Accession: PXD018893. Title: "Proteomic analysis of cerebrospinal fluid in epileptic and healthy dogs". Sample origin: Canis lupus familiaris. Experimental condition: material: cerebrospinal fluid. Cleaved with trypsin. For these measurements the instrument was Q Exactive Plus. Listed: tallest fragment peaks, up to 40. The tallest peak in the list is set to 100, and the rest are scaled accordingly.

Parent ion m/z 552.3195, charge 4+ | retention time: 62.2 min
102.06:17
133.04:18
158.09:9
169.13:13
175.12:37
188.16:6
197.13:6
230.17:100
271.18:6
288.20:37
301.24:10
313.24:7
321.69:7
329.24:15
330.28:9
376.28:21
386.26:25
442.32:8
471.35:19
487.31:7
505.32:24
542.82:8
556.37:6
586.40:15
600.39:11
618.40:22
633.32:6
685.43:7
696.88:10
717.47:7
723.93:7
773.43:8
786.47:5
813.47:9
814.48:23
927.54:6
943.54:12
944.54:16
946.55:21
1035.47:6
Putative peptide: LK[+229.1629]EC[+57.0215]C[+57.0215]DK[+229.1629]PVLEK[+229.1629] 0.99
PTMs: a TMT 6/10/11-plex tag on K2, carbamidomethylation on C4, carbamidomethylation on C5, a TMT 6/10/11-plex tag on K7 and a TMT 6/10/11-plex tag on K12; Calculated monoisotopic mass: 2205.2470 Da; Intensity explained: 48%; Bonds covered: 9 of 11; Source protein: Albumin (ALB, P49822); Protein positions: 299-310; Residues whose order the peaks leave open: L1-K2, C5-D6
Labelled peaks: Imm-E at 102.06 | Imm-C(cam) at 133.04 | tag ion at 230.17 | y1 at 376.28 | b2 at 471.35 | y2-H2O at 487.31 | y2 at 505.32 | y6 2+ at 586.40 | b3 at 600.39 | y3 at 618.40 | C[+57.0215]DK[+229.1629] internal at 633.32 | b7 2+ at 696.88 | y4 at 717.47 | y8 2+ at 723.93 | b6 at 1035.47